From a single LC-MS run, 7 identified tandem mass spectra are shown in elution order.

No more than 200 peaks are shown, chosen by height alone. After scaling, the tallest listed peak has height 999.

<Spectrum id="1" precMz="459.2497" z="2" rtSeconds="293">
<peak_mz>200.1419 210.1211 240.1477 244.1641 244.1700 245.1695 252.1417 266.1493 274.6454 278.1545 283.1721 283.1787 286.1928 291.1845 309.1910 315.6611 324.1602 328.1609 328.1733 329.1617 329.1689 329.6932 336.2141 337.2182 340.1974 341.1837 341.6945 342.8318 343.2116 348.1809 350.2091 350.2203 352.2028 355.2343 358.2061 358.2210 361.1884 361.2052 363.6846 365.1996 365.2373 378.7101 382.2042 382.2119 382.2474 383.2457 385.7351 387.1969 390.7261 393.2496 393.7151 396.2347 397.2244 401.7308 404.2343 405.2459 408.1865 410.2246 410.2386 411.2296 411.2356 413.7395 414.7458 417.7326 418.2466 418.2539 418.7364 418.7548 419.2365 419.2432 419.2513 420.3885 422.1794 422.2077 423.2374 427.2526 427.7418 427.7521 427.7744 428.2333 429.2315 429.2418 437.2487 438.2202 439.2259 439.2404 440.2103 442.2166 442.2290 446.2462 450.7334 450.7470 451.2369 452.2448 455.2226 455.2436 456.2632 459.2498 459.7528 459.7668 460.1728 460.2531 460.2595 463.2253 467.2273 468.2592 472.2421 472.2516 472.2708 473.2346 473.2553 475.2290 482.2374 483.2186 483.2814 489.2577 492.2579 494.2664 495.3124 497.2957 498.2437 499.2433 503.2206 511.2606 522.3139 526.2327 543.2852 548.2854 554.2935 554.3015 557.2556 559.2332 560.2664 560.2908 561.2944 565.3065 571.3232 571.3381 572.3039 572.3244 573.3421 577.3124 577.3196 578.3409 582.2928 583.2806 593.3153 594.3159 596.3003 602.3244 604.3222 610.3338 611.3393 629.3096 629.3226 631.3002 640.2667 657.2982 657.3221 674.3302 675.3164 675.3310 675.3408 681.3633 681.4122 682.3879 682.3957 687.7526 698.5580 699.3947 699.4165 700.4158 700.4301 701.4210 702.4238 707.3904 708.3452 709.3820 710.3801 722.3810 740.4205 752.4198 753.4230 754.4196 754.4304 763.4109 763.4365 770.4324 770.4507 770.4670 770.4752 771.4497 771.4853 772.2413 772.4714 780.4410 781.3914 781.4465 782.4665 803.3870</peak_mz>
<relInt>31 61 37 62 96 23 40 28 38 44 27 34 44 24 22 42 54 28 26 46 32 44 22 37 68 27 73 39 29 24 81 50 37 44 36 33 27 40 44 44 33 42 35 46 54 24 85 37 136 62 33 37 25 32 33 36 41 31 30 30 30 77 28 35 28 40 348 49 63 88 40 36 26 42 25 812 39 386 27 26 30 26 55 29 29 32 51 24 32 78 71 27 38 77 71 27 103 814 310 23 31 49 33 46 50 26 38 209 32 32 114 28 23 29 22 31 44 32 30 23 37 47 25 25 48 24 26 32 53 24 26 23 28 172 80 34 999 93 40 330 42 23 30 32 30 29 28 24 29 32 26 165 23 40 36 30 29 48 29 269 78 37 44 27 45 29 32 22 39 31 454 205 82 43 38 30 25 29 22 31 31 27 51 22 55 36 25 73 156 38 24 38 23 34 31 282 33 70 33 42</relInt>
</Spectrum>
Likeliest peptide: M(ox)AKVNNPK (0.99)
Ion assignments: 244.1641 y2; 245.1695 y2 M+1; 283.1787 b3-64; 328.1609 int(VNN); 329.1617 b3-18; 340.1974 y3-18; 341.1837 y3-17; 341.6945 y6-17^2; 350.2091 y6^2; 358.2061 y3; 382.2474 b4-64; 385.7351 y7^2; 418.2466 a4; 428.2333 b4-18; 446.2462 b4; 450.7334 precursor-17^2; 451.2369 precursor-17^2 M+1; 455.2226 y4-17; 459.2498 precursor^2; 459.7528 precursor^2 M+1; 460.2531 precursor^2 M+2; 472.2516 y4; 473.2553 y4 M+1; 554.2935 y5-17; 560.2908 b5; 561.2944 b5 M+1; 571.3232 y5; 572.3244 y5 M+1; 610.3338 b6-64; 611.3393 b6-64 M+1; 657.2982 b6-17; 674.3302 b6; 675.3310 b6 M+1; 682.3957 y6-17; 699.4165 y6; 700.4158 y6 M+1; 701.4210 y6 M+2; 702.4238 y6 M+3; 753.4230 y7-17; 754.4196 y7-17 M+1; 770.4507 y7; 771.4497 y7 M+1

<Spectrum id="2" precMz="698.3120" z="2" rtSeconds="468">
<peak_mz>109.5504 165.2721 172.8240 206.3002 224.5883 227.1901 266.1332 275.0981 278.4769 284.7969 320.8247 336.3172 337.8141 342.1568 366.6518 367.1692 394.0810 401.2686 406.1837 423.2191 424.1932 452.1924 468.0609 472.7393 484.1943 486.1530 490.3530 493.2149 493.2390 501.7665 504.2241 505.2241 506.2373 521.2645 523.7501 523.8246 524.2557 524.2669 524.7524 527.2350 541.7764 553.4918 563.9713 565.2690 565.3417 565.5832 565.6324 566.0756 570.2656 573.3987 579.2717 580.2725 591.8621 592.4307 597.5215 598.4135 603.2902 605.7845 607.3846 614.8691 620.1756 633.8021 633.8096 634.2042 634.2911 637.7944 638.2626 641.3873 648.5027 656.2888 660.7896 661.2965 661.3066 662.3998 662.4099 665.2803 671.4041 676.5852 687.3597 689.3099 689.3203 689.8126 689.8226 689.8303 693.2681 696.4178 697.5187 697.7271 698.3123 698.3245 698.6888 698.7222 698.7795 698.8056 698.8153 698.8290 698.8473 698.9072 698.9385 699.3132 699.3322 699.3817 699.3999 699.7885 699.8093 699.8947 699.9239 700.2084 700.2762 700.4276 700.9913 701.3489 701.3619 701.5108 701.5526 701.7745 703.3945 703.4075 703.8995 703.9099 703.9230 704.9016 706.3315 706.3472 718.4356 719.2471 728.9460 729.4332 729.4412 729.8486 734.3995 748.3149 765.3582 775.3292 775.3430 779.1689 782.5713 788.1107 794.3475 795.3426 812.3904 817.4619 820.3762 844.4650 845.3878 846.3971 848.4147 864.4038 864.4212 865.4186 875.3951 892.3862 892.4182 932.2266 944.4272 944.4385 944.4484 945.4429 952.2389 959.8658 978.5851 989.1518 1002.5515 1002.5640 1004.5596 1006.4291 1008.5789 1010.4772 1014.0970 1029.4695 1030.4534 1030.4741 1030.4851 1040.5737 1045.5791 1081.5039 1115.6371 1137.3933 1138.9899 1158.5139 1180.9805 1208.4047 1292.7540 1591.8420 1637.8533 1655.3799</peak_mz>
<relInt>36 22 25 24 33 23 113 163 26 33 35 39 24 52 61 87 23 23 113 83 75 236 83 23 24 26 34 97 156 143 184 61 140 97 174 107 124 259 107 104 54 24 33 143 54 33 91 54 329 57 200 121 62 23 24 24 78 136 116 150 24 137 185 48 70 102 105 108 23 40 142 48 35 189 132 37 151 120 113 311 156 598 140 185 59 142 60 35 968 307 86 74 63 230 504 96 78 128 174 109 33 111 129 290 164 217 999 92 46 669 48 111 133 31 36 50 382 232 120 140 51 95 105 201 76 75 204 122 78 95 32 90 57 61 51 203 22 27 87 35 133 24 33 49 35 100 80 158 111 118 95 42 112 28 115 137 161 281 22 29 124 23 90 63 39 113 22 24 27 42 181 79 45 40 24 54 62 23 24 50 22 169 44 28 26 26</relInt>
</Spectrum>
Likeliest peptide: EGQHGFHVHQYG (0.99)
Ion assignments: 342.1568 int(HGF); 367.1692 y3; 452.1924 b4; 504.2241 y4; 505.2241 y4 M+1; 506.2373 b9-18^2; 521.2645 int(FHVH); 570.2656 b10-18^2; 579.2717 b10^2; 603.2902 y5; 633.8021 y11^2; 638.2626 b6-18; 656.2888 b6; 660.7896 b11^2; 661.2965 b11^2 M+1; 689.3099 precursor-18^2; 689.8126 precursor-17^2; 775.3292 b7-18; 864.4212 a8; 865.4186 a8 M+1; 875.3951 b8-17; 892.4182 b8; 944.4385 y8; 1029.4695 b9; 1081.5039 y9

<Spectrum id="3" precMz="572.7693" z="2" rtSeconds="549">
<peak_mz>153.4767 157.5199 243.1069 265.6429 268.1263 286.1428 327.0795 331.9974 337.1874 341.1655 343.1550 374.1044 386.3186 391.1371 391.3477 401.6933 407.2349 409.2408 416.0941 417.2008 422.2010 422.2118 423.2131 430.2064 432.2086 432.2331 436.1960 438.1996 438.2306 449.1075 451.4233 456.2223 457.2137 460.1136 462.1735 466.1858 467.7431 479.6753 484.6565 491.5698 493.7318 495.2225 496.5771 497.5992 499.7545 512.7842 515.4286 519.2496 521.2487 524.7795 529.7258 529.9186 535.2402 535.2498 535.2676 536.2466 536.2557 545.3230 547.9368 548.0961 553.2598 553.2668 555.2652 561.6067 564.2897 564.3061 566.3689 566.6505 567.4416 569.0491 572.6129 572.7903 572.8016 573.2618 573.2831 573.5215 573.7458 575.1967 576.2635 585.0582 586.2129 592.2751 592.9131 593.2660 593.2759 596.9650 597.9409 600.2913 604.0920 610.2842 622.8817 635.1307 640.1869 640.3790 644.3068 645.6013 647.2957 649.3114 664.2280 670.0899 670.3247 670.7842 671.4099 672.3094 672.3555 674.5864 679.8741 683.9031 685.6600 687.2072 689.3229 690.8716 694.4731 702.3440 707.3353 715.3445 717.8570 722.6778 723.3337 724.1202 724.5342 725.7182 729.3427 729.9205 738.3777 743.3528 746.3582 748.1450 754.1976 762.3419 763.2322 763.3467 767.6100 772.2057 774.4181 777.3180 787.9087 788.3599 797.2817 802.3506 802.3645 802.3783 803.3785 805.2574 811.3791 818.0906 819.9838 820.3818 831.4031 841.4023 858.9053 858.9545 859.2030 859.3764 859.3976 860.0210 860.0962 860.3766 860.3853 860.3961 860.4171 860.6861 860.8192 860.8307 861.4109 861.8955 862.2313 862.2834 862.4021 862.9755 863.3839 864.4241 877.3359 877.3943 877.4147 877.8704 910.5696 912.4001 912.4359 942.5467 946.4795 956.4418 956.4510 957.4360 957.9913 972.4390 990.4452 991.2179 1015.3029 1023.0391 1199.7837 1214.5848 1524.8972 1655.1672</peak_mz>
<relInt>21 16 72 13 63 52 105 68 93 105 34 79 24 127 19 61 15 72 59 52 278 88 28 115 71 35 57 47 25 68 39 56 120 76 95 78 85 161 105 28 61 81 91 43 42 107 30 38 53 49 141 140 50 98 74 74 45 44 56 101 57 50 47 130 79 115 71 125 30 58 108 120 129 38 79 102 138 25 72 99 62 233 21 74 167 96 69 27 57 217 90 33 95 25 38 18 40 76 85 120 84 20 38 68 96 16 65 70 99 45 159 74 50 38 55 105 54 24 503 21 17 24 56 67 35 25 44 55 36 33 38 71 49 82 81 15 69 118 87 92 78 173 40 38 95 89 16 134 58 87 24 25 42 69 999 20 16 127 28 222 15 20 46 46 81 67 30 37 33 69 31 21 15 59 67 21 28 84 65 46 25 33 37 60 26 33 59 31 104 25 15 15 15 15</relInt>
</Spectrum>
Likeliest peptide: GPEGPPGEPGPPG (0.90)
Ion assignments: 438.1996 b5; 535.2498 b6; 536.2557 b6 M+1; 553.2598 y6; 592.2751 b7; 593.2759 b7 M+1; 610.2842 y7; 689.3229 y8-18; 707.3353 y8; 861.4109 y10; 972.4390 b11; 990.4452 y11

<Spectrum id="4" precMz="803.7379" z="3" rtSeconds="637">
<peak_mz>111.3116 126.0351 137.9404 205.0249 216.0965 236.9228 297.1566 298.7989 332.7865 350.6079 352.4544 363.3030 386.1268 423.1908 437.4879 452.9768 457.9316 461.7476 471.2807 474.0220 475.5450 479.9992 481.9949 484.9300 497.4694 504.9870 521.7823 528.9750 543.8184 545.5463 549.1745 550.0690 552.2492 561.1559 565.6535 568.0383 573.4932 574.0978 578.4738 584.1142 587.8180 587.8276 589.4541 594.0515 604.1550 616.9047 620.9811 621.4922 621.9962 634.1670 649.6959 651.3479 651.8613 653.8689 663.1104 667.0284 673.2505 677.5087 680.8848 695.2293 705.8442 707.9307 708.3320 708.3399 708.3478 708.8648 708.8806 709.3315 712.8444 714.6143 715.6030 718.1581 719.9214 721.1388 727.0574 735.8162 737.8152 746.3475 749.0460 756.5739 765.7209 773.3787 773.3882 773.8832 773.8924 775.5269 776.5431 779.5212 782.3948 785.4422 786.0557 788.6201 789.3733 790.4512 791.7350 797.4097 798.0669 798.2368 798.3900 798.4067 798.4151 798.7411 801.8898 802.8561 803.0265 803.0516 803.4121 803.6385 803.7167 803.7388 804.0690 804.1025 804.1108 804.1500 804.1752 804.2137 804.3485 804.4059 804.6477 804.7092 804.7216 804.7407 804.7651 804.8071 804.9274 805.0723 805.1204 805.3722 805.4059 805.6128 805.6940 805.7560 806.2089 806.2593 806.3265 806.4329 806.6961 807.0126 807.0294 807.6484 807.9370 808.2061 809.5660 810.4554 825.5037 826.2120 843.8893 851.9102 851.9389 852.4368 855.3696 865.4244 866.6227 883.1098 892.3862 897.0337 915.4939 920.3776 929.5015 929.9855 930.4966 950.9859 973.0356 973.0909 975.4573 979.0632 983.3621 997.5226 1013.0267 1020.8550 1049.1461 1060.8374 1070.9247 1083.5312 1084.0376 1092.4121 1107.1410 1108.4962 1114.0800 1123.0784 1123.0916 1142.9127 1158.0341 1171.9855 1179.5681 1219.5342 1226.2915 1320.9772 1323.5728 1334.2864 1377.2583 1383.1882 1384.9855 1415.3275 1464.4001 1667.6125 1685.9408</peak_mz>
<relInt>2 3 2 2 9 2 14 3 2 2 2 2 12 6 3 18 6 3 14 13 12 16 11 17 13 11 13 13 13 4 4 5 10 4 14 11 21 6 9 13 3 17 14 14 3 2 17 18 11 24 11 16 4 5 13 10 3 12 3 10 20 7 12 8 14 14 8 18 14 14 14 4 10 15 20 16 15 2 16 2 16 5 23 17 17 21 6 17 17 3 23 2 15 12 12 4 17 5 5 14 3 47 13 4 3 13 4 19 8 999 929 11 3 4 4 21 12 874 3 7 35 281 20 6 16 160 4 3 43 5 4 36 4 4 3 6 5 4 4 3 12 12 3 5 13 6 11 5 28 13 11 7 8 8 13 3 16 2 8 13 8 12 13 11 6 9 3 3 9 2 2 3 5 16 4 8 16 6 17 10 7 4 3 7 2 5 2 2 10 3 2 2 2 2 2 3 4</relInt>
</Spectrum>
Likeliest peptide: DKGDKKTITVSQDEGVRPSTTM(ox) (0.90)
Ion assignments: 543.8184 b10^2; 651.3479 b12^2; 708.3320 y6; 708.8648 b13^2; 773.3882 b14^2; 773.8832 b14^2 M+1; 773.8924 b14^2 M+1; 782.3948 precursor-64^3; 789.3733 y7-18; 798.0669 precursor-17^3; 798.4067 precursor-17^3 M+1; 801.8898 b15^2; 929.5015 b17^2; 975.4573 y9-18; 997.5226 y18^2; 1013.0267 b19-17^2; 1083.5312 y20^2; 1084.0376 y20^2 M+1; 1108.4962 y10; 1114.0800 b21-17^2; 1219.5342 y11-17; 1323.5728 y12

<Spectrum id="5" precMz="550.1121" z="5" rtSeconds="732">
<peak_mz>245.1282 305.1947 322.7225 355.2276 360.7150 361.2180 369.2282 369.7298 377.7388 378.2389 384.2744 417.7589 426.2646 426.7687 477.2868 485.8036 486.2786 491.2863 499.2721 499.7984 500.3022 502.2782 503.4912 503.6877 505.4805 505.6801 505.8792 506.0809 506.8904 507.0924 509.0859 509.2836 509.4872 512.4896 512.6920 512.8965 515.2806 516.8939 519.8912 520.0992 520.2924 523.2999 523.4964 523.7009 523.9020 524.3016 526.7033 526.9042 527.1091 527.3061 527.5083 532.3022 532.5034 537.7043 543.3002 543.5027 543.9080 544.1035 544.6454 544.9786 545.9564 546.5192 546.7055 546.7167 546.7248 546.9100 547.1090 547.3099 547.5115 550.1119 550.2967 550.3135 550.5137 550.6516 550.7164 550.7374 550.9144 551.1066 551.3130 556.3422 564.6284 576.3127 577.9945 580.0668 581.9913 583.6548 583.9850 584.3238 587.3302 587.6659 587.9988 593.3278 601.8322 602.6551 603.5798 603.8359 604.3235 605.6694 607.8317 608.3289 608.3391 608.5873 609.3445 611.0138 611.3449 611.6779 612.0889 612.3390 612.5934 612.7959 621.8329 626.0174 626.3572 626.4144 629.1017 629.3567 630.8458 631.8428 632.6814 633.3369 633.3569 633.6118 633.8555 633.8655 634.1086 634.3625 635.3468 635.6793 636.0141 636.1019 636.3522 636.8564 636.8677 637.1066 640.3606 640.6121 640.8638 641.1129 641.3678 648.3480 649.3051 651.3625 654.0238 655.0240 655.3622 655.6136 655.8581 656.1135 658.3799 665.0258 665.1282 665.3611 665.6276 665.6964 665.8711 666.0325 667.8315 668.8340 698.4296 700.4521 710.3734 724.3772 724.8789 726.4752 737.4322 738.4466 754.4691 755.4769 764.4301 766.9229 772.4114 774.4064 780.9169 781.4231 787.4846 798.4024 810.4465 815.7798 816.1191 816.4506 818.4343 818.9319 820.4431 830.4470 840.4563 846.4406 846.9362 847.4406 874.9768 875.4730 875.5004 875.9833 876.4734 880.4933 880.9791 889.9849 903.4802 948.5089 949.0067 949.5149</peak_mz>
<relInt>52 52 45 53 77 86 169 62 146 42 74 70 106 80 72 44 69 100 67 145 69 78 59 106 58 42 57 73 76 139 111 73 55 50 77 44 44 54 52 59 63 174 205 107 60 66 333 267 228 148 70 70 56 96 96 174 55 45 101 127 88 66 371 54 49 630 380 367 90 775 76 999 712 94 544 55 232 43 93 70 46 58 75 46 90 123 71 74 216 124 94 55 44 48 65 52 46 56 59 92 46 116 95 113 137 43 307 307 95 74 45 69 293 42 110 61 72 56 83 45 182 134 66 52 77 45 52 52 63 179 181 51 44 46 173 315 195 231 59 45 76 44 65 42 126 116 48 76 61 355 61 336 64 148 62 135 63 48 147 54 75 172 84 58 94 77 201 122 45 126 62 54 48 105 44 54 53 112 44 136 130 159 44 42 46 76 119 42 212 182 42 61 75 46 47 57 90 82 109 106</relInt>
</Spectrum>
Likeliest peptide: KVRKNQPFLGYRGSQAESNRKLVA (0.90)
Ion assignments: 305.1947 b5-17^2; 369.2282 b6-17^2; 369.7298 b6-17^2 M+1; 377.7388 b6^2; 378.2389 b6^2 M+1; 384.2744 b3; 426.2646 b7^2; 426.7687 b7^2 M+1; 486.2786 int(SNRK); 491.2863 b8-17^2; 499.7984 b8^2; 500.3022 b8^2 M+1; 527.3061 int(RKNQ); 544.6454 b14^3; 544.9786 b14^3 M+1; 545.9564 y15^3; 546.7055 precursor-17^5; 546.9100 precursor-17^5 M+1; 547.1090 precursor-17^5 M+2; 547.3099 precursor-17^5 M+3; 550.1119 precursor^5; 550.3135 precursor^5 M+1; 550.5137 precursor^5 M+2; 550.7164 precursor^5 M+3; 556.3422 b9^2; 583.6548 y16^3; 583.9850 y16^3 M+1; 584.3238 y16^3 M+2; 587.3302 b15^3; 587.6659 b15^3 M+1; 587.9988 b15^3 M+2; 601.8322 y11^2; 611.0138 b16^3; 611.3449 b16^3 M+1; 611.6779 b16^3 M+2; 621.8329 y12-17^2; 626.4144 b5; 632.6814 y17^3; 654.0238 b17^3; 665.0258 y18^3; 665.3611 y18^3 M+1; 665.6964 y18^3 M+2; 666.0325 y18^3 M+3; 700.4521 y6; 726.4752 a6; 754.4691 b6; 755.4769 b6 M+1; 764.4301 b13-17^2; 780.9169 y14-18^2; 787.4846 y7; 815.7798 b21^3; 816.1191 b21^3 M+1; 818.4343 y15^2; 818.9319 y15^2 M+1; 840.4563 y22^3; 874.9768 y16^2; 875.4730 y16^2 M+1; 880.4933 b15^2; 948.5089 y17^2; 949.0067 y17^2 M+1; 949.5149 y17^2 M+2

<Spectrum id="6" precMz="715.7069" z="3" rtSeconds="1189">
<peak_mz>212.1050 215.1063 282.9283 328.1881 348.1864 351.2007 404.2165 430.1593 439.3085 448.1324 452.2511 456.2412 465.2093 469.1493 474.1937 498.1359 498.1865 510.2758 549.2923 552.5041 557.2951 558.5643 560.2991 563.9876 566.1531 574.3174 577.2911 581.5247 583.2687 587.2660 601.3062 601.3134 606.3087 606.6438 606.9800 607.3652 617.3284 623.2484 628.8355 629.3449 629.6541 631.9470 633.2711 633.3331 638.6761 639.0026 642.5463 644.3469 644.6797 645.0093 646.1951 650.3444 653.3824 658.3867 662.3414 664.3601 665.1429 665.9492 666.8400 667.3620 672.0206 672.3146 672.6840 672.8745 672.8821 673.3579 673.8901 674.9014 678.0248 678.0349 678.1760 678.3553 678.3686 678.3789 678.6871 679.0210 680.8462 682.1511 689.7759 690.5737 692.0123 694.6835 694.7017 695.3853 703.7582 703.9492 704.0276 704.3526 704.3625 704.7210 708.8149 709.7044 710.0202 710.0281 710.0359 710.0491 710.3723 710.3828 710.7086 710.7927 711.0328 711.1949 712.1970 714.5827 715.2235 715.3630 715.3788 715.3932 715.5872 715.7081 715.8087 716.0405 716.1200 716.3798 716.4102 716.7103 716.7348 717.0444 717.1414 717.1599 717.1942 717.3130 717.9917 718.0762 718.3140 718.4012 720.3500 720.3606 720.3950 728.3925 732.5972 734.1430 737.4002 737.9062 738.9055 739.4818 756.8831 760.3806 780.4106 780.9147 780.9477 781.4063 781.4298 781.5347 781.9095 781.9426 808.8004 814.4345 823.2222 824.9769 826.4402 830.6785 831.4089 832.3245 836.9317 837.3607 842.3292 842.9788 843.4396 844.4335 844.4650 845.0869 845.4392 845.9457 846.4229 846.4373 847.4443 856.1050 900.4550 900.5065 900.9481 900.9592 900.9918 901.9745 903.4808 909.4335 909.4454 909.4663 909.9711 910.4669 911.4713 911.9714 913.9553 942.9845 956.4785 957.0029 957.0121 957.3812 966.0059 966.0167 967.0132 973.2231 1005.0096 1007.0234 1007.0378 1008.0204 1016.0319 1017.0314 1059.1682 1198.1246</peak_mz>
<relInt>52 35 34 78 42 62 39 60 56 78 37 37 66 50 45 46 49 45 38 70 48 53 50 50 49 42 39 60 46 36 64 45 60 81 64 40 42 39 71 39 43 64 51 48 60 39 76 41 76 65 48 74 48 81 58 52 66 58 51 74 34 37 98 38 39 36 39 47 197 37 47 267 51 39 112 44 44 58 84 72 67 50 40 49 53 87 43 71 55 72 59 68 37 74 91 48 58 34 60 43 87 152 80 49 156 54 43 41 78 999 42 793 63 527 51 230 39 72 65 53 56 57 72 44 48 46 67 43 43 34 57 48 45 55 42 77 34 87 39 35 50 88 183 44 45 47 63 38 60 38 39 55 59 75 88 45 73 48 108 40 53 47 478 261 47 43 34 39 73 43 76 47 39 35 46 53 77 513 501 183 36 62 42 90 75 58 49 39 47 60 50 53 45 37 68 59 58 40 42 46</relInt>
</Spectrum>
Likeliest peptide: (ac)-ATLQESEVKVDGEQKLSKN (0.90)
Ion assignments: 215.1063 b2; 328.1881 b3; 348.1864 y3; 430.1593 int(DGEQ); 452.2511 y8^2; 456.2412 b4; 606.6438 y16^3; 606.9800 y16^3 M+1; 644.3469 y17^3; 644.6797 y17^3 M+1; 645.0093 y17^3 M+2; 664.3601 y12-17^2; 672.3146 b6; 672.8821 y12^2; 678.0248 y18^3; 678.3553 y18^3 M+1; 678.6871 y18^3 M+2; 679.0210 y18^3 M+3; 709.7044 precursor-18^3; 710.0281 precursor-17^3; 710.0359 precursor-18^3 M+1; 710.3723 precursor-18^3 M+2; 710.7086 precursor-18^3 M+3; 715.7081 precursor^3; 716.0405 precursor^3 M+1; 716.3798 precursor^3 M+2; 716.7103 precursor^3 M+3; 728.3925 y13-18^2; 737.4002 y13^2; 737.9062 y13^2 M+1; 836.9317 y15-17^2; 845.4392 y15^2; 845.9457 y15^2 M+1; 900.4550 y16-18^2; 900.9592 y16-18^2 M+1; 903.4808 y8; 909.4663 y16^2; 909.9711 y16^2 M+1; 910.4669 y16^2 M+2; 942.9845 b17^2; 957.0029 y17-18^2; 966.0059 y17^2; 1007.0378 b18^2; 1008.0204 y18-17^2

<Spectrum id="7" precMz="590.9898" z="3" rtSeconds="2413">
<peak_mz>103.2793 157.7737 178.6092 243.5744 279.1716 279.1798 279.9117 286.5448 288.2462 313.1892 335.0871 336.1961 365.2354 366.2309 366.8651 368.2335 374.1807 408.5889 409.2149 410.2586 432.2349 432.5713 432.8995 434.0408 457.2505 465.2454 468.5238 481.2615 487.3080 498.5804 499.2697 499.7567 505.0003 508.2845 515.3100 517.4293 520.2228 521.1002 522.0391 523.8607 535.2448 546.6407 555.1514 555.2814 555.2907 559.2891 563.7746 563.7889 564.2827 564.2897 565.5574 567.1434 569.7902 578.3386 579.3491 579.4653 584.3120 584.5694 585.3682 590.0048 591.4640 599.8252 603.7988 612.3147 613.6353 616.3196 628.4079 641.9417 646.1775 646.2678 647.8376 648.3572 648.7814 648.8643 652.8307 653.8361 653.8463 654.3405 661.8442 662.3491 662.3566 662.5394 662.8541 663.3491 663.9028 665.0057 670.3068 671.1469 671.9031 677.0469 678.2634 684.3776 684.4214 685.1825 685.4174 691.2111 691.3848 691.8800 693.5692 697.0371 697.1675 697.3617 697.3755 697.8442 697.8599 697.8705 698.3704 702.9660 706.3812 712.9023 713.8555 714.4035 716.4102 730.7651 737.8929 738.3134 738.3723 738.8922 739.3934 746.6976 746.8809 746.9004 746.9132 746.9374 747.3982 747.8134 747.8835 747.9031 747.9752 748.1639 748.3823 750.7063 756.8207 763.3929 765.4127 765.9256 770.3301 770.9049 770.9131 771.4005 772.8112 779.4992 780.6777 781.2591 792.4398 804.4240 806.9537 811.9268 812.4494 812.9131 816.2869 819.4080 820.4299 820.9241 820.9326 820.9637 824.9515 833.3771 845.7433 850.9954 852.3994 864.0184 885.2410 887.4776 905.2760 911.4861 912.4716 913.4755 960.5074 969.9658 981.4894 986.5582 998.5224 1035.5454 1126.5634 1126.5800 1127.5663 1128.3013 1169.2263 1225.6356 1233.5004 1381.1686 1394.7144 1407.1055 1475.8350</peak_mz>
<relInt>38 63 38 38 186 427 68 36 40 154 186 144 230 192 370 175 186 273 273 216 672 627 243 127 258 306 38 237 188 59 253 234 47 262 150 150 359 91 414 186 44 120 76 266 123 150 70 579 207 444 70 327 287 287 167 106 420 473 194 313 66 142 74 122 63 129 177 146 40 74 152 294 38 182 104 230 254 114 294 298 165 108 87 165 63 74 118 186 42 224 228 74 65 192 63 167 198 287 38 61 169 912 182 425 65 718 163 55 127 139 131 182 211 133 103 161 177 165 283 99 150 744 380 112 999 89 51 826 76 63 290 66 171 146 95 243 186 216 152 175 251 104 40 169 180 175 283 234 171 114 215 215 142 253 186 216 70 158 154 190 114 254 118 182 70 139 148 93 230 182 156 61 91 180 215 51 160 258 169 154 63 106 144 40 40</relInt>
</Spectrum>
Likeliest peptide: KHVNVEGFSQPVAVFL (0.90)
Ion assignments: 279.1716 y2; 365.2354 b3; 499.7567 b9^2; 555.2814 b10-17^2; 563.7889 b10^2; 564.2897 b10^2 M+1; 578.3386 b5; 603.7988 b11-17^2; 612.3147 b11^2; 652.8307 b12-18^2; 661.8442 b12^2; 662.3491 b12^2 M+1; 662.8541 b12^2 M+2; 697.3617 b13^2; 697.8599 b13^2 M+1; 737.8929 b14-18^2; 738.3723 b14-17^2; 746.9004 b14^2; 747.3982 b14^2 M+1; 747.9031 b14^2 M+2; 811.9268 b15-17^2; 812.9131 y15-18^2; 820.4299 b15^2; 820.9241 b15^2 M+1; 820.9326 b15^2 M+1; 911.4861 b8; 981.4894 b9-17; 998.5224 b9; 1126.5634 b10; 1127.5663 b10 M+1

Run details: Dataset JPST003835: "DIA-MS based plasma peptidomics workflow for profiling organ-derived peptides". The sample was sourced from Mus musculus. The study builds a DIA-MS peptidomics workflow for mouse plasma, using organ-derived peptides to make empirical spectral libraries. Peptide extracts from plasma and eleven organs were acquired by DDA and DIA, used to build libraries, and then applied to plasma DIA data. Experimental condition: material: liver; extract: endogenous peptide extract. No protease digestion was performed before the peptides were measured. Instrument used: timsTOF HT.